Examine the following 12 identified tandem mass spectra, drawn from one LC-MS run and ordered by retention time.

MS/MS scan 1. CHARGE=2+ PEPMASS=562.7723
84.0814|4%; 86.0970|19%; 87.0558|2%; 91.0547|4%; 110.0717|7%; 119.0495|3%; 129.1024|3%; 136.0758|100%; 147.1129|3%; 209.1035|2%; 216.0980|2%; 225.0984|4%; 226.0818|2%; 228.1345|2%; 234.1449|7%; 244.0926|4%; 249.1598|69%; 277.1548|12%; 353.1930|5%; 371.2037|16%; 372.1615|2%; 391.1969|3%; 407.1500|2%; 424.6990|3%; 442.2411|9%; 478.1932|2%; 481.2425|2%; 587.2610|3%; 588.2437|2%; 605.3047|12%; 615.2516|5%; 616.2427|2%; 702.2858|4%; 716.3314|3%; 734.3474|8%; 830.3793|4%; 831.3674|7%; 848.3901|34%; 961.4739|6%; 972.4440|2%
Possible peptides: {"YLNEYAHSK": 0.99}
Elemental formula: C51H73N13O16 | Calculated mass: 1123.5298 Da | Precursor error: +0.2 ppm | Measured neutral mass: 1123.530 Da
Fragment matches:
| m/z | ion |
|---|---|
| 84.0814 | immonium K-NH3 |
| 86.0970 | immonium L/I |
| 87.0558 | immonium N |
| 110.0717 | immonium H |
| 129.1024 | y1-H2O+ |
| 136.0758 | immonium Y |
| 147.1129 | y1+ |
| 209.1035 | internal-AH |
| 216.0980 | internal-NE-CO |
| 225.0984 | internal-HS |
| 226.0818 | internal-NE-H2O |
| 228.1345 | internal-LN |
| 234.1449 | y2+ |
| 244.0926 | internal-NE |
| 249.1598 | a2+ |
| 277.1548 | b2+ |
| 353.1930 | y3-H2O+ |
| 371.2037 | y3+ |
| 391.1969 | b3+ |
| 424.6990 | y7++ |
| 442.2411 | y4+ |
| 478.1932 | internal-NEYA |
| 481.2425 | y8++ |
| 605.3047 | y5+ |
| 716.3314 | y6-H2O+ |
| 734.3474 | y6+ |
| 830.3793 | y7-H2O+ |
| 831.3674 | y7-NH3+ |
| 848.3901 | y7+ |
| 961.4739 | y8+ |

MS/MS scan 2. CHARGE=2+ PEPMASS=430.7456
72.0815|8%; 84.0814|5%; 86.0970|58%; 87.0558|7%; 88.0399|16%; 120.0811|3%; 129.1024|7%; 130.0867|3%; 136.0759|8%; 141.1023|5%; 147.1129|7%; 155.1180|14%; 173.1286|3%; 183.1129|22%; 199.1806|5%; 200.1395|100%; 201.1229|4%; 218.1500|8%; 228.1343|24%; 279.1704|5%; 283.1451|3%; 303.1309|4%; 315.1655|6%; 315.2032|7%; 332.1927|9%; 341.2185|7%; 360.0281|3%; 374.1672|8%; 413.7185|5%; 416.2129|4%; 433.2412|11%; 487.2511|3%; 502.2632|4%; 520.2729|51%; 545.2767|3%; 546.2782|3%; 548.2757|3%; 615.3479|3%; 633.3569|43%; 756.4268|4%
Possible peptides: {"NLISTNAK": 0.99}
Elemental formula: C36H65N11O13 | Calculated mass: 859.4763 Da | Precursor error: +0.4 ppm | Measured neutral mass: 859.477 Da
Fragment matches:
| m/z | ion |
|---|---|
| 84.0814 | immonium K-NH3 |
| 86.0970 | immonium L/I |
| 87.0558 | a1+ |
| 129.1024 | y1-H2O+ |
| 130.0867 | y1-NH3+ |
| 147.1129 | y1+ |
| 200.1395 | a2+ |
| 201.1229 | y2-NH3+ |
| 218.1500 | y2+ |
| 228.1343 | b2+ |
| 303.1309 | internal-STN |
| 315.1655 | y3-NH3+ |
| 332.1927 | y3+ |
| 341.2185 | b3+ |
| 374.1672 | internal-STNA |
| 416.2129 | y4-NH3+ |
| 433.2412 | y4+ |
| 502.2632 | y5-H2O+ |
| 520.2729 | y5+ |
| 615.3479 | y6-H2O+ |
| 633.3569 | y6+ |

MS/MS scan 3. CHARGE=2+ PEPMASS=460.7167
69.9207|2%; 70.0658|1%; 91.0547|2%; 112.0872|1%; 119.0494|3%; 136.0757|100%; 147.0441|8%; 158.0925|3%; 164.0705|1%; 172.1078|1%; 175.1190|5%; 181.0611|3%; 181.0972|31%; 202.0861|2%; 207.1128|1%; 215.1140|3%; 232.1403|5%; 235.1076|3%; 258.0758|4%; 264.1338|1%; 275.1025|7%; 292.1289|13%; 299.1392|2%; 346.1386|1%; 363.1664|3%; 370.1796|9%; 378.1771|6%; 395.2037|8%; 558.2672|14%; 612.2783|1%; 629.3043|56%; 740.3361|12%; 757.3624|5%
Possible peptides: {"YQAYYGR": 0.99}
Elemental formula: C43H57N11O12 | Calculated mass: 919.4188 Da | Precursor error: +0.0 ppm | Measured neutral mass: 919.419 Da
Fragment matches:
| m/z | ion |
|---|---|
| 112.0872 | immonium R-NH3 |
| 136.0757 | immonium Y |
| 158.0925 | y1-NH3+ |
| 175.1190 | y1+ |
| 207.1128 | internal-AY-CO |
| 215.1140 | y2-NH3+ |
| 232.1403 | y2+ |
| 235.1076 | internal-AY |
| 264.1338 | a2+ |
| 275.1025 | b2-NH3+ |
| 292.1289 | b2+ |
| 346.1386 | b3-NH3+ |
| 363.1664 | b3+ |
| 378.1771 | y3-NH3+ |
| 395.2037 | y3+ |
| 558.2672 | y4+ |
| 612.2783 | y5-NH3+ |
| 629.3043 | y5+ |
| 740.3361 | y6-NH3+ |
| 757.3624 | y6+ |

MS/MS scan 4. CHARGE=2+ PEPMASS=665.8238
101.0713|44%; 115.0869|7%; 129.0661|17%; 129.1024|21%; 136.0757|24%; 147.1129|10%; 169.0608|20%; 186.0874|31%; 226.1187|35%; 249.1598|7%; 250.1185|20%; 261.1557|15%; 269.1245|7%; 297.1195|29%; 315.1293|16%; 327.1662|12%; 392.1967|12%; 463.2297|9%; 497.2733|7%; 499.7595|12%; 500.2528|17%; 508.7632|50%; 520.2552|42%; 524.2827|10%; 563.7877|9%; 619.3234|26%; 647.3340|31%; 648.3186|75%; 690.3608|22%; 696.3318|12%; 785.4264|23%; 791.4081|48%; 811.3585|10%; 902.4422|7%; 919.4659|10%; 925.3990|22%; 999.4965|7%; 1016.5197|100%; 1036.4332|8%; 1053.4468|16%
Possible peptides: {"EGQPQTAVGAMNK": 0.99}
Elemental formula: C54H91N17O20S | Calculated mass: 1329.6347 Da | Precursor error: -1.2 ppm | Measured neutral mass: 1329.633 Da
Fragment matches:
| m/z | ion |
|---|---|
| 101.0713 | immonium Q |
| 129.0661 | internal-GA |
| 129.1024 | y1-H2O+ |
| 147.1129 | y1+ |
| 169.0608 | b2-H2O+ |
| 186.0874 | internal-GQ |
| 226.1187 | internal-QP |
| 261.1557 | y2+ |
| 297.1195 | b3-H2O+ |
| 315.1293 | b3+ |
| 327.1662 | internal-PQT |
| 392.1967 | y3+ |
| 463.2297 | y4+ |
| 497.2733 | internal-PQTAV |
| 499.7595 | y10-H2O++ |
| 500.2528 | y10-NH3++ |
| 508.7632 | y10++ |
| 520.2552 | y5+ |
| 563.7877 | y11-H2O++ |
| 619.3234 | y6+ |
| 690.3608 | y7+ |
| 791.4081 | y8+ |
| 902.4422 | y9-NH3+ |
| 919.4659 | y9+ |
| 999.4965 | y10-NH3+ |
| 1016.5197 | y10+ |
Likely interfering peptide: NYQNDGDSVYR [z=2] - y4+ 524.2827, y6+ 696.3318, y7+ 811.3585, y8+ 925.3990

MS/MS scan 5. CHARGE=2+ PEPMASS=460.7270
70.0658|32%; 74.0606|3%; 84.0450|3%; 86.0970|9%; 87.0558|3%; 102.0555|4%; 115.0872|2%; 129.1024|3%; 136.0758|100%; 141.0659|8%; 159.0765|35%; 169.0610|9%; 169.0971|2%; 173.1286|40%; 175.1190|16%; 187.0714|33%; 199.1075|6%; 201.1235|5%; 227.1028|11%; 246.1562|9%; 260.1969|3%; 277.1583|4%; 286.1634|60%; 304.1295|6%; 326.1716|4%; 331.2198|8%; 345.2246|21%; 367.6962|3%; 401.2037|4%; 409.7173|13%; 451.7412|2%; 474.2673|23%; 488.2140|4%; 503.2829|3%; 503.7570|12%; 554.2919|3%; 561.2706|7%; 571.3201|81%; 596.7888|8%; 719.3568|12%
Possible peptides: {"EGYPEVAR": 0.99}
Elemental formula: C40H61N11O14 | Calculated mass: 919.4399 Da | Precursor error: -0.5 ppm | Measured neutral mass: 919.439 Da
Fragment matches:
| m/z | ion |
|---|---|
| 70.0658 | immonium P |
| 84.0450 | immonium E-H2O |
| 102.0555 | a1+ |
| 136.0758 | immonium Y |
| 159.0765 | a2+ |
| 169.0610 | b2-H2O+ |
| 175.1190 | y1+ |
| 187.0714 | b2+ |
| 199.1075 | internal-PE-CO |
| 227.1028 | internal-PE |
| 246.1562 | y2+ |
| 277.1583 | y5-H2O++ |
| 286.1634 | y5++ |
| 326.1716 | internal-PEV |
| 345.2246 | y3+ |
| 367.6962 | y6++ |
| 474.2673 | y4+ |
| 554.2919 | y5-NH3+ |
| 571.3201 | y5+ |

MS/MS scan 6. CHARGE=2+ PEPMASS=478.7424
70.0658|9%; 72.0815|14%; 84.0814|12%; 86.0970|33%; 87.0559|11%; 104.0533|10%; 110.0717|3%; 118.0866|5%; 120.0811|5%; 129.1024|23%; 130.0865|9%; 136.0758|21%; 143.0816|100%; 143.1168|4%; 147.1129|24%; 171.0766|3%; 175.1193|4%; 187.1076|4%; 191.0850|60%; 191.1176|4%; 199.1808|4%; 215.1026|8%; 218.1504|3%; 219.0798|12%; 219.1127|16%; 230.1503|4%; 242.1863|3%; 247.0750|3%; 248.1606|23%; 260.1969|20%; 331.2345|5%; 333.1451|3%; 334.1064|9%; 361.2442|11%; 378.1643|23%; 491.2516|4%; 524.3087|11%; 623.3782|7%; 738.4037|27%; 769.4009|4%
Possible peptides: {"SMDVYITK": 0.99}
Elemental formula: C42H69N9O14S | Calculated mass: 955.4685 Da | Precursor error: +1.9 ppm | Measured neutral mass: 955.470 Da
Fragment matches:
| m/z | ion |
|---|---|
| 72.0815 | immonium V |
| 84.0814 | immonium K-NH3 |
| 86.0970 | immonium L/I |
| 104.0533 | immonium M |
| 129.1024 | y1-H2O+ |
| 130.0865 | y1-NH3+ |
| 136.0758 | immonium Y |
| 147.1129 | y1+ |
| 187.1076 | internal-DV-CO |
| 191.0850 | a2+ |
| 215.1026 | internal-DV |
| 219.0798 | b2+ |
| 230.1503 | y2-H2O+ |
| 247.0750 | internal-MD |
| 248.1606 | y2+ |
| 334.1064 | b3+ |
| 361.2442 | y3+ |
| 378.1643 | internal-DVY |
| 491.2516 | internal-DVYI |
| 524.3087 | y4+ |
| 623.3782 | y5+ |
| 738.4037 | y6+ |

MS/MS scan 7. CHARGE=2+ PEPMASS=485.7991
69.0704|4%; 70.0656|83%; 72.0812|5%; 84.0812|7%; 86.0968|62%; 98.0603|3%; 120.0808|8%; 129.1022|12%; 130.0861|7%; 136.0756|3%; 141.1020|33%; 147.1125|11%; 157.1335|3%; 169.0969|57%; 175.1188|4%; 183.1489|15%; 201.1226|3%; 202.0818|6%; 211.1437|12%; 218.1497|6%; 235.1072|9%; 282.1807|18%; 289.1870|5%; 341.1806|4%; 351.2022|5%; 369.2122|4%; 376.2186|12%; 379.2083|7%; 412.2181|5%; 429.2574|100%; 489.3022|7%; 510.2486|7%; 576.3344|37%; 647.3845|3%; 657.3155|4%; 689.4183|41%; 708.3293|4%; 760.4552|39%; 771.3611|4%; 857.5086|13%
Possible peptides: {"IPAISISAAK": 0.99}
Elemental formula: C44H79N11O13 | Calculated mass: 969.5859 Da | Precursor error: -2.3 ppm | Measured neutral mass: 969.584 Da
Fragment matches:
| m/z | ion |
|---|---|
| 70.0656 | immonium P |
| 84.0812 | immonium K-NH3 |
| 86.0968 | immonium L/I |
| 129.1022 | y1-H2O+ |
| 130.0861 | y1-NH3+ |
| 141.1020 | internal-PA-CO |
| 147.1125 | y1+ |
| 169.0969 | internal-PA |
| 183.1489 | a2+ |
| 201.1226 | y2-NH3+ |
| 211.1437 | b2+ |
| 218.1497 | y2+ |
| 282.1807 | b3+ |
| 289.1870 | y3+ |
| 369.2122 | internal-PAIS |
| 376.2186 | y4+ |
| 429.2574 | y9++ |
| 489.3022 | y5+ |
| 576.3344 | y6+ |
| 689.4183 | y7+ |
| 760.4552 | y8+ |
| 857.5086 | y9+ |
Likely interfering peptide: SNNFMFGR [z=2] - y1+ 175.1188, b2+ 202.0818, y3+ 379.2083, y4+ 510.2486, y5+ 657.3155, y6+ 771.3611

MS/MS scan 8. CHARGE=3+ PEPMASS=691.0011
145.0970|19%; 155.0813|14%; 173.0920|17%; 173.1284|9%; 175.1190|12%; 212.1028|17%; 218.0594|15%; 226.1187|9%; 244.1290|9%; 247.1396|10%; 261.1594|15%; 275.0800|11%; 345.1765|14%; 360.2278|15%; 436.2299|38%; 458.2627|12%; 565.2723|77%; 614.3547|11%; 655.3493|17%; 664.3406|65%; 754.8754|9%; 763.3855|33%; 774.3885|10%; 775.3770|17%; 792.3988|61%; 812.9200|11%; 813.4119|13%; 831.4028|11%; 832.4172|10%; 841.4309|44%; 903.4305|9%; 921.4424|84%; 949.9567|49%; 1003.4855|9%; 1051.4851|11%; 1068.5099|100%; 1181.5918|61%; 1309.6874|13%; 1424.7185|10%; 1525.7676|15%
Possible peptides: {"ATGC(+57.02)GVTDKLFEQVEFNR": 0.99}
Elemental formula: C89H139N25O30S | Calculated mass: 2069.9840 Da | Precursor error: -1.2 ppm | Measured neutral mass: 2069.981 Da
Fragment matches:
| m/z | ion |
|---|---|
| 145.0970 | a2+ |
| 155.0813 | b2-H2O+ |
| 173.0920 | b2+ |
| 175.1190 | y1+ |
| 212.1028 | b3-H2O+ |
| 218.0594 | internal-GC(+57.02) |
| 244.1290 | internal-DK |
| 261.1594 | internal-LF |
| 275.0800 | internal-GC(+57.02)G |
| 345.1765 | internal-TDK |
| 436.2299 | y3+ |
| 458.2627 | internal-TDKL |
| 565.2723 | y4+ |
| 655.3493 | y10++ |
| 664.3406 | y5+ |
| 754.8754 | y12-NH3++ |
| 763.3855 | y12++ |
| 774.3885 | y6-H2O+ |
| 775.3770 | y6-NH3+ |
| 792.3988 | y6+ |
| 812.9200 | y13++ |
| 832.4172 | y14-H2O++ |
| 841.4309 | y14++ |
| 903.4305 | y7-H2O+ |
| 921.4424 | y7+ |
| 949.9567 | y16++ |
| 1003.4855 | b10+ |
| 1051.4851 | y8-NH3+ |
| 1068.5099 | y8+ |
| 1181.5918 | y9+ |
| 1309.6874 | y10+ |
| 1424.7185 | y11+ |
| 1525.7676 | y12+ |

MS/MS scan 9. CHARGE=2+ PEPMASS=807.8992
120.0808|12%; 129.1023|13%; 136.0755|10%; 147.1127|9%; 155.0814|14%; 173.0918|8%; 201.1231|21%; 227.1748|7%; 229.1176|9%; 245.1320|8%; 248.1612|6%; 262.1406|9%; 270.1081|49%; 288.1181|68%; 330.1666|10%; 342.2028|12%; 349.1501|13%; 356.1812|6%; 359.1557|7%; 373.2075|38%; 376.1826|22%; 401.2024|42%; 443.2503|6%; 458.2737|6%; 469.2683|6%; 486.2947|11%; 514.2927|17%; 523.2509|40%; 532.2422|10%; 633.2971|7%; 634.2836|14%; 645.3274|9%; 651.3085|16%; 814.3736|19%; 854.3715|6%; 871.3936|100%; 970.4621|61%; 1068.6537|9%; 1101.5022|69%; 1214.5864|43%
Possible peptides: {"ATDILMVGYQFNDK": 0.90}
Elemental formula: C72H111N17O23S | Calculated mass: 1613.7759 Da | Precursor error: +4.9 ppm | Measured neutral mass: 1613.784 Da
Fragment matches:
| m/z | ion |
|---|---|
| 120.0808 | immonium F |
| 129.1023 | y1-H2O+ |
| 136.0755 | immonium Y |
| 147.1127 | y1+ |
| 155.0814 | b2-H2O+ |
| 173.0918 | b2+ |
| 201.1231 | internal-DI-CO |
| 227.1748 | internal-IL |
| 229.1176 | internal-DI |
| 245.1320 | internal-LM |
| 262.1406 | y2+ |
| 270.1081 | b3-H2O+ |
| 288.1181 | b3+ |
| 330.1666 | internal-TDI |
| 342.2028 | internal-DIL |
| 349.1501 | internal-GYQ |
| 359.1557 | y3-NH3+ |
| 373.2075 | a4+ |
| 376.1826 | y3+ |
| 401.2024 | b4+ |
| 443.2503 | internal-TDIL |
| 523.2509 | y4+ |
| 633.2971 | y5-H2O+ |
| 634.2836 | y5-NH3+ |
| 645.3274 | b6+ |
| 651.3085 | y5+ |
| 814.3736 | y6+ |
| 854.3715 | y7-NH3+ |
| 871.3936 | y7+ |
| 970.4621 | y8+ |
| 1101.5022 | y9+ |
| 1214.5864 | y10+ |

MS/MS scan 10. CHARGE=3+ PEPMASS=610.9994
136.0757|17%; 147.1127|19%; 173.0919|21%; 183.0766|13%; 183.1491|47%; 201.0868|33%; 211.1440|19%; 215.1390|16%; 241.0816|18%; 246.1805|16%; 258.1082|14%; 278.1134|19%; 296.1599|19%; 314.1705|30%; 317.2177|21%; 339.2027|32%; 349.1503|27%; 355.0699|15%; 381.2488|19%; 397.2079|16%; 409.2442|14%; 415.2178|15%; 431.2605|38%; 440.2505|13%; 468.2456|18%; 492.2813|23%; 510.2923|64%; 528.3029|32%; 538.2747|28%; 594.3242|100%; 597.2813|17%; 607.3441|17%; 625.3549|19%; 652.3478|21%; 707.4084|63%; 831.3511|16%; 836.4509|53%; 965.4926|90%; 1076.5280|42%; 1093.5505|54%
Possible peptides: {"EALLTPIQEEIYNAVK": 0.99}
Elemental formula: C83H135N19O27 | Calculated mass: 1829.9775 Da | Precursor error: -0.6 ppm | Measured neutral mass: 1829.976 Da
Fragment matches:
| m/z | ion |
|---|---|
| 136.0757 | immonium Y |
| 147.1127 | y1+ |
| 173.0919 | a2+ |
| 183.0766 | b2-H2O+ |
| 183.1491 | internal-PI-CO |
| 201.0868 | b2+ |
| 211.1440 | internal-PI |
| 215.1390 | internal-LT |
| 246.1805 | y2+ |
| 258.1082 | internal-QE |
| 278.1134 | internal-YN |
| 296.1599 | b3-H2O+ |
| 314.1705 | b3+ |
| 317.2177 | y3+ |
| 339.2027 | internal-PIQ |
| 349.1503 | internal-YNA |
| 409.2442 | b4-H2O+ |
| 431.2605 | y4+ |
| 440.2505 | internal-TPIQ |
| 468.2456 | internal-PIQE |
| 510.2923 | b5-H2O+ |
| 528.3029 | b5+ |
| 538.2747 | y9-H2O++ |
| 594.3242 | y5+ |
| 607.3441 | b6-H2O+ |
| 625.3549 | b6+ |
| 652.3478 | y11++ |
| 707.4084 | y6+ |
| 836.4509 | y7+ |
| 965.4926 | y8+ |
| 1076.5280 | y9-NH3+ |
| 1093.5505 | y9+ |

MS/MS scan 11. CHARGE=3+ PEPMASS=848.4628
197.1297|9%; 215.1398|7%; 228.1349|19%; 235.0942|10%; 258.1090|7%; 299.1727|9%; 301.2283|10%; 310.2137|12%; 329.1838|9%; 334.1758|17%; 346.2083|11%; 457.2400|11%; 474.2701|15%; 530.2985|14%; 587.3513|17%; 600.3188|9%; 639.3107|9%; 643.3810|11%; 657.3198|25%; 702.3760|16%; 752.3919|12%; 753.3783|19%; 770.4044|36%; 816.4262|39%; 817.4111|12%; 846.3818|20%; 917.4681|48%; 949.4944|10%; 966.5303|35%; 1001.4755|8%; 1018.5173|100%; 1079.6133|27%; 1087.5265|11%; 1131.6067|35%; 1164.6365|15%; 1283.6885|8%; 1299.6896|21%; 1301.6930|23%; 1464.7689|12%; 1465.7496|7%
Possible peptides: {"LNATQEIPVIYGLLTTNDLQQAK": 0.99}
Elemental formula: C113H187N29O37 | Calculated mass: 2542.3643 Da | Precursor error: +0.9 ppm | Measured neutral mass: 2542.367 Da
Fragment matches:
| m/z | ion |
|---|---|
| 197.1297 | internal-PV |
| 215.1398 | internal-LT |
| 228.1349 | b2+ |
| 258.1090 | internal-QE |
| 299.1727 | b3+ |
| 310.2137 | internal-IPV |
| 329.1838 | y3-NH3+ |
| 334.1758 | internal-IYG |
| 346.2083 | y3+ |
| 457.2400 | y4-NH3+ |
| 474.2701 | y4+ |
| 530.2985 | internal-PVIYG |
| 587.3513 | y5+ |
| 639.3107 | b6-H2O+ |
| 643.3810 | internal-PVIYGL |
| 657.3198 | b6+ |
| 702.3760 | y6+ |
| 752.3919 | b7-H2O+ |
| 753.3783 | b7-NH3+ |
| 770.4044 | b7+ |
| 816.4262 | y7+ |
| 917.4681 | y8+ |
| 949.4944 | b9-NH3+ |
| 966.5303 | b9+ |
| 1001.4755 | y9-NH3+ |
| 1018.5173 | y9+ |
| 1079.6133 | b10+ |
| 1131.6067 | y10+ |
| 1283.6885 | y12-H2O+ |
| 1299.6896 | b12+ |
| 1301.6930 | y12+ |
| 1464.7689 | y13+ |

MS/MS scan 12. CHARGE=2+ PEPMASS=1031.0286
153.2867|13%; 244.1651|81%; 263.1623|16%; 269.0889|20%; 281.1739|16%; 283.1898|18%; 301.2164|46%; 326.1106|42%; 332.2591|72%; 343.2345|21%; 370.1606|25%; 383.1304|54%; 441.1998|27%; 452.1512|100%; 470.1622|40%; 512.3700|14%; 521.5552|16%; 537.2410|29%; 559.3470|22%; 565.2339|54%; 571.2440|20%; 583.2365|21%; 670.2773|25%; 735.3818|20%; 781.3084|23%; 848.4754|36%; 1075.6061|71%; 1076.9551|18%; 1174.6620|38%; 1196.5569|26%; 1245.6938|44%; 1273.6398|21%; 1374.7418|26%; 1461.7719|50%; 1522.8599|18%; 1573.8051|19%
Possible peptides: {"NNGGGSLSEAVNIINMFVPK": 0.90}
Elemental formula: C89H145N25O29S | Calculated mass: 2060.0361 Da | Precursor error: +3.2 ppm | Measured neutral mass: 2060.043 Da
Fragment matches:
| m/z | ion |
|---|---|
| 244.1651 | y2+ |
| 269.0889 | b3-NH3+ |
| 326.1106 | b4-NH3+ |
| 343.2345 | y3+ |
| 383.1304 | b5-NH3+ |
| 470.1622 | b6-NH3+ |
| 583.2365 | b7-NH3+ |
| 670.2773 | b8-NH3+ |
| 735.3818 | y6+ |
| 848.4754 | y7+ |
| 1075.6061 | y9+ |
| 1174.6620 | y10+ |
| 1196.5569 | b13-NH3+ |
| 1245.6938 | y11+ |
| 1374.7418 | y12+ |
| 1461.7719 | y13+ |

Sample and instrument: The biological source of the sample is Segatella baroniae B14. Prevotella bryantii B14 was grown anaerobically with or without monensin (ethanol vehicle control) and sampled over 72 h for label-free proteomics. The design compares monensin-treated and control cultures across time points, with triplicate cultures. Sample conditions: strain: B14; material: cells; medium: M2-B. The digestion used trypsin. Instrument: Q Exactive HF, HCD.